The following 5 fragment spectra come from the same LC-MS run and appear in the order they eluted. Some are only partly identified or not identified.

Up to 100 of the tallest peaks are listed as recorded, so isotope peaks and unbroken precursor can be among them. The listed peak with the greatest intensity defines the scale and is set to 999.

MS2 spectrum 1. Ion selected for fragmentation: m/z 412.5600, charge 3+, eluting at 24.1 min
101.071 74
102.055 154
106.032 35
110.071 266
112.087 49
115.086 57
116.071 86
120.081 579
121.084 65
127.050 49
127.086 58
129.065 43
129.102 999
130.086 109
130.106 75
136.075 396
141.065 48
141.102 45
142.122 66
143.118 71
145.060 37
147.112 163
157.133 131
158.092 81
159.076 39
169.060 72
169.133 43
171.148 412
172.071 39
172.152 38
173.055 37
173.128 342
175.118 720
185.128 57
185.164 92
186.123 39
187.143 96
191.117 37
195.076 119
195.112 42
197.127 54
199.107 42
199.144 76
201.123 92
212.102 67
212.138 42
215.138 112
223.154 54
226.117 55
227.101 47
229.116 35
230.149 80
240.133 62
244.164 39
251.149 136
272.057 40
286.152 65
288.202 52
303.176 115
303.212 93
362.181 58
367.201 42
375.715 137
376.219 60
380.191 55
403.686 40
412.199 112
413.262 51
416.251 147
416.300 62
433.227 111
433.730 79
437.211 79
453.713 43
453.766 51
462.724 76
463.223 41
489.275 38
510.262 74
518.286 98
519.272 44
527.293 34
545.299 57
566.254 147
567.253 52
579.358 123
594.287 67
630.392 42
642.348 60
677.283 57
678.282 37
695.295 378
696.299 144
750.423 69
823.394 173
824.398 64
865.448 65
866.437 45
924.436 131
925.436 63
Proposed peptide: VVLTKEEFDR (99%)
Mass error: +2.0 ppm; Intensity explained: 36%; Neutral mass: 1234.658 Da; Residues the ladder does not order: F8-D9
Fragment matches:
- 175.118: y1 +R
- 437.211: y3 +FD
- 566.254: y4 +E
- 695.295: y5 +E
- 823.394: y6 +K
- 924.436: y7 +T
- 462.724: y7++
- 519.272: y8++ +L
- 199.144: b2 +VV
- 158.092: y1-NH3
- 677.283: y5-H2O
- 403.686: y6-NH3++
- 453.713: y7-H2O++
- 510.262: y8-H2O++
- 171.148: a2
- 102.055: immonium E
- 112.087: immonium R-NH3
- 120.081: immonium F
- 121.084: immonium F isotope
- 172.152: a2 isotope
- 463.223: y7++ isotope
- 567.253: y4 isotope
- 678.282: y5-H2O isotope
- 696.299: y5 isotope
- 824.398: y6 isotope
- 925.436: y7 isotope

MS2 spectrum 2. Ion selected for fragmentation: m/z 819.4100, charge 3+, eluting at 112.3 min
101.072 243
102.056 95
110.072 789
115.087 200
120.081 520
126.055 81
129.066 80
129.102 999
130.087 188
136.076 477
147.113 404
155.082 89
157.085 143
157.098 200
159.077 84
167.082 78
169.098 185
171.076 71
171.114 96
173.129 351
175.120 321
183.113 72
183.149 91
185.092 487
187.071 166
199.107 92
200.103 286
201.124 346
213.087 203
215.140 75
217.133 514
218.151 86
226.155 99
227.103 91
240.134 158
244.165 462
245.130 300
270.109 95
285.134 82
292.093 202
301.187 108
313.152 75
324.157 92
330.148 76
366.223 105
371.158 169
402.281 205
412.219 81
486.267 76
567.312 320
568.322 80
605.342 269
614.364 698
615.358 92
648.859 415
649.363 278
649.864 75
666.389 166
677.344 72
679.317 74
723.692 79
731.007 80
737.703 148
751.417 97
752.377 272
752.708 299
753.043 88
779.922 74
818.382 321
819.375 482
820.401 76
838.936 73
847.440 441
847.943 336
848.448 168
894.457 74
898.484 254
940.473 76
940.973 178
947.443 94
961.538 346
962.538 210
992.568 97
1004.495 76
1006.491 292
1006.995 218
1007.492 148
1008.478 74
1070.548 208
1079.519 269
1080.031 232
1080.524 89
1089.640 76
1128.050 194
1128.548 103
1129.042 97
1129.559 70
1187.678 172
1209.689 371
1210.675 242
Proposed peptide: LSPFMADIRDAPQDFHPDRVK isolated at M+1 (90%)
Intensity explained: 35%; Neutral mass: 2455.208 Da (M+1 peak); Residues the ladder does not order: L1-S2, F4-M5, A6-D7, I8-D14, P17-D18, R19-V20
Fragment matches:
- 147.113: y1 +K
- 402.281: y3 +RV
- 614.364: y5 +PD
- 751.417: y6 +H
- 898.484: y7 +F
- 847.440: y14++
- 940.473: y16++ +AD
- 1079.519: y18++ +FM
- 1128.050: y19++ +P
- 201.124: b2 +LS
- 129.102: y1-H2O
- 130.087: y1-NH3
- 838.936: y14-NH3++
- 183.113: b2-H2O
- 173.129: a2
- 101.072: immonium Q
- 110.072: immonium H
- 120.081: immonium F
- 847.943: y14++ isotope
- 848.448: y14++ 2nd isotope
- 940.973: y16++ isotope
- 1128.548: y19++ isotope
- 1129.042: y19++ 2nd isotope

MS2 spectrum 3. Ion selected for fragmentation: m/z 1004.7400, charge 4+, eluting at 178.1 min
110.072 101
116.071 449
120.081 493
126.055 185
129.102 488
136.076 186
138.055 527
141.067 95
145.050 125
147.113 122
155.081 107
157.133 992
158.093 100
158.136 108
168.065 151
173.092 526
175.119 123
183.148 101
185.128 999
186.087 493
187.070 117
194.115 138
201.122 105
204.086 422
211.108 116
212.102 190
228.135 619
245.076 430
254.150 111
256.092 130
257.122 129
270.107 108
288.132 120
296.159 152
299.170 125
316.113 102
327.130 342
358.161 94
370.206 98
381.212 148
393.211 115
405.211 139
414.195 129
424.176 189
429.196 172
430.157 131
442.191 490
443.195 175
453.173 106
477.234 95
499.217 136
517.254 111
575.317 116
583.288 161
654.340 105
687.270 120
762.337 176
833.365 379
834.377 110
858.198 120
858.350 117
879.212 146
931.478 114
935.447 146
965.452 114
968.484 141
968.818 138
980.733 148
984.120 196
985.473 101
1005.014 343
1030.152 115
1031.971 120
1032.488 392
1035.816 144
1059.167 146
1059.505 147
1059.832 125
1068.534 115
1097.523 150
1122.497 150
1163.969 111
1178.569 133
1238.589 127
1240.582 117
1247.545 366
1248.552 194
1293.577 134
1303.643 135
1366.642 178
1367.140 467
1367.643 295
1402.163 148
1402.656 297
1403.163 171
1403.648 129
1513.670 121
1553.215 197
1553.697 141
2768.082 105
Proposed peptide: ALINADELASDVAGAEALLDRHQ[Deamidated]EHKGEIDAHEDSFK (90%)
Mass error: +2.8 ppm; Intensity explained: 41%; Neutral mass: 4014.931 Da; Residues the ladder does not order: A1-L2, I3-A9, S10-V12, G14-E16, A17-D20, R21-K26, G27-D30, H32-D34, S35-F36
Fragment matches:
- 147.113: y1 +K
- 381.212: y3 +SF
- 762.337: y6 +HED
- 833.365: y7 +A
- 1247.545: y11
- 1032.488: y17++
- 1238.589: y21++
- 1367.140: y24++ +GAE
- 1402.656: y25++ +A
- 935.447: y25+++
- 1553.215: y28++ +SDV
- 1035.816: y28+++
- 185.128: b2 +AL
- 129.102: y1-H2O
- 157.133: a2
- 228.135: internal-VAG
- 299.170: internal-INA
- 316.113: internal-ADE
- 358.161: internal-DEL
- 414.195: internal-INAD
- 429.196: internal-ADEL
- 430.157: internal-NADE
- 453.173: internal-DAHE
- 110.072: immonium H
- 120.081: immonium F
- 158.136: a2 isotope
- 1248.552: y11 isotope
- 1367.643: y24++ isotope
- 1403.163: y25++ isotope

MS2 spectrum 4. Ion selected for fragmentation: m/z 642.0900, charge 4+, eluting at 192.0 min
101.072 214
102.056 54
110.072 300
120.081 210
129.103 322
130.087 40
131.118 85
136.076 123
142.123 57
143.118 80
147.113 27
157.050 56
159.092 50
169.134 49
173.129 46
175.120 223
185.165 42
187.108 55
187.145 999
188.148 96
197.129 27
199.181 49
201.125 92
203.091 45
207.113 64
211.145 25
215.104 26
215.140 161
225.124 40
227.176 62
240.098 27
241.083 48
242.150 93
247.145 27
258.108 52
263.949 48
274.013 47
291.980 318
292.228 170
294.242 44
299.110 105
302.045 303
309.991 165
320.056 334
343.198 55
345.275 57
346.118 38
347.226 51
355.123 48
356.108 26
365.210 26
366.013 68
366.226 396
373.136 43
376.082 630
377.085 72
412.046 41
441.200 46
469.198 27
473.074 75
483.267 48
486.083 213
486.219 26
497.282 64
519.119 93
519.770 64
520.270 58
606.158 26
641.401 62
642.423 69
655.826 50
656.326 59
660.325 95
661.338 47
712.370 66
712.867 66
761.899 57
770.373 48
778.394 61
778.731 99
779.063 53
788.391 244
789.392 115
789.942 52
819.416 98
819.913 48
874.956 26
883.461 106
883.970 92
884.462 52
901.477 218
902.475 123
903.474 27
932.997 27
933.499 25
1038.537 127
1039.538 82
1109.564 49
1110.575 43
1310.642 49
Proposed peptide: TLQEDLVKDVLSNAHIQNELER isolated at M+1 (90%)
Intensity explained: 42%; Neutral mass: 2564.331 Da (M+1 peak); Residues the ladder does not order: T1-L2, E4-L6, S12-N13, N18-E21
Fragment matches:
- 175.120: y1 +R
- 660.325: y5
- 788.391: y6 +Q
- 901.477: y7 +I
- 1038.537: y8 +H
- 519.770: y8++
- 1109.564: y9 +A
- 1310.642: y11 +SN
- 655.826: y11++
- 712.370: y12++ +L
- 761.899: y13++ +V
- 819.416: y14++ +D
- 883.461: y15++ +K
- 932.997: y16++ +V
- 215.140: b2 +TL
- 343.198: b3 +Q
- 770.373: y6-H2O
- 874.956: y15-NH3++
- 197.129: b2-H2O
- 187.145: a2
- 355.123: internal-QED-H2O
- 373.136: internal-QED
- 486.219: internal-LQED
- 101.072: immonium Q
- 102.056: immonium E
- 110.072: immonium H
- 188.148: a2 isotope
- 520.270: y8++ isotope
- 656.326: y11++ isotope
- 712.867: y12++ isotope
- 789.392: y6 isotope
- 819.913: y14++ isotope
- 883.970: y15++ isotope
- 902.475: y7 isotope
- 903.474: y7 2nd isotope
- 933.499: y16++ isotope
- 1039.538: y8 isotope
- 1110.575: y9 isotope

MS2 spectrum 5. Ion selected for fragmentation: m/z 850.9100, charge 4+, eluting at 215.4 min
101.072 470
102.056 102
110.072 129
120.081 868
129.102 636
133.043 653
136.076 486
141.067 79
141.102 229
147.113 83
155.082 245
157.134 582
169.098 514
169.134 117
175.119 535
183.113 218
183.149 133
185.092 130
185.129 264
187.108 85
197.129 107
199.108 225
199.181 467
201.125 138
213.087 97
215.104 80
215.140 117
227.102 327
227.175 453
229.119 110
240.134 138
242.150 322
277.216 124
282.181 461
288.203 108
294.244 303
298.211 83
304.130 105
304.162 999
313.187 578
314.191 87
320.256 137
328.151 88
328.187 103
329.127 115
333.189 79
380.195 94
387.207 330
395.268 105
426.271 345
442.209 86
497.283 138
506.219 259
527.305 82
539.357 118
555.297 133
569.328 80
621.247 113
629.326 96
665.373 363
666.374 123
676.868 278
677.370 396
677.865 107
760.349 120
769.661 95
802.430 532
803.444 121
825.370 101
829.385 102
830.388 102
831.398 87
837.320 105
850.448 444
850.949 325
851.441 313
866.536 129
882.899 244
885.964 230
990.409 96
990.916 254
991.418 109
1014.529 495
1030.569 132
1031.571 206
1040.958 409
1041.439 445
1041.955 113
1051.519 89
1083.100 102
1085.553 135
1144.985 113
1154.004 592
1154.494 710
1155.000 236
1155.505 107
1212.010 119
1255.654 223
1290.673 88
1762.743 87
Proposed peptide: ALQLILDVLN[Deamidated]PETSEDENDRVVVTDDSDER (70%); alternatively ALQLILDVLNPETSEDEN[Deamidated]DRVVVTDDSDER (15%)
Neutral mass: 3399.611 Da
Fragment matches (best match):
- 175.119: y1 +R
- 304.162: y2 +E
- 506.219: y4 +SD
- 621.247: y5 +D
- 837.320: y7 +TD
- 760.349: y13++
- 990.409: y17++
- 1040.958: y18++ +T
- 1154.004: y20++ +PE
- 769.661: y20+++
- 185.129: b2 +AL
- 313.187: b3 +Q
- 426.271: b4 +L
- 539.357: b5 +I
- 866.536: b8 +LDV
- 1144.985: y20-H2O++
- 157.134: a2
- 298.211: internal-VVV
- 328.151: internal-PET
- 328.187: internal-LDV
- 101.072: immonium Q
- 102.056: immonium E
- 314.191: b3 isotope

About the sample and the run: Sample: Homo sapiens. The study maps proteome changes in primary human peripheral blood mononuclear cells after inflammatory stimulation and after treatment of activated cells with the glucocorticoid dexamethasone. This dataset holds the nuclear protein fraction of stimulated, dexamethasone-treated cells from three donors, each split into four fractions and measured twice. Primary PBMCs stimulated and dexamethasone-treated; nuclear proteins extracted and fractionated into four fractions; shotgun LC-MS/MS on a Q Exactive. Sample details: material: peripheral blood mononuclear cells; treatment: inflammatory stimulation plus dexamethasone; extract: nuclear proteins; method: Q Exactive LC-MS/MS. Enzymatic digestion was performed using trypsin. The data were collected using HCD fragmentation.